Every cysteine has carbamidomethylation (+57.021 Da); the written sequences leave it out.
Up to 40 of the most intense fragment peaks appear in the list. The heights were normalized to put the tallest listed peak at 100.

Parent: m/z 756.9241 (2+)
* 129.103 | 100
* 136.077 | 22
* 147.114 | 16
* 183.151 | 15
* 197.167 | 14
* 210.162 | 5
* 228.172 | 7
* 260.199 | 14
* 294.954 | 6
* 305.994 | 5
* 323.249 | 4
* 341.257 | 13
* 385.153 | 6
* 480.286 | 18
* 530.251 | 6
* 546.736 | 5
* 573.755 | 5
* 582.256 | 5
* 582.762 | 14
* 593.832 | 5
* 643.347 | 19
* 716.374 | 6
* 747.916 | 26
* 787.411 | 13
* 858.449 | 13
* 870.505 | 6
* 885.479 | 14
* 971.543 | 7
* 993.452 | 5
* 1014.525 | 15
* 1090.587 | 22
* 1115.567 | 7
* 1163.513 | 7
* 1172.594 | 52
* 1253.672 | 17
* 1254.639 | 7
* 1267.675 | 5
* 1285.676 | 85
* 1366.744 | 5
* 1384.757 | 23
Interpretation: KVLGTEELYGYLK (near certain, 99%)
Formula: C71H113N15O21
Precursor mass error: +6.7 ppm
Share of listed intensity explained: 75%
Bond coverage: 11 of 12
Observed mass: 1511.834 Da
Fragment annotation:
129.103: y(1)-H2O
136.077: Imm-Y
147.114: y(1)
210.162: b(2)-H2O
228.172: b(2)
260.199: y(2)
323.249: b(3)-H2O
341.257: b(3)
480.286: y(4)
643.347: y(5)
747.916: parent-H2O(2+)
870.505: b(8)
885.479: y(7)
1014.525: y(8)
1090.587: b(10)
1115.567: y(9)
1172.594: y(10)
1267.675: y(11)-H2O
1285.676: y(11)
1366.744: b(12)
1384.757: y(12)

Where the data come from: Sample: Homo sapiens. Tandem mass spectra were obtained by HCD.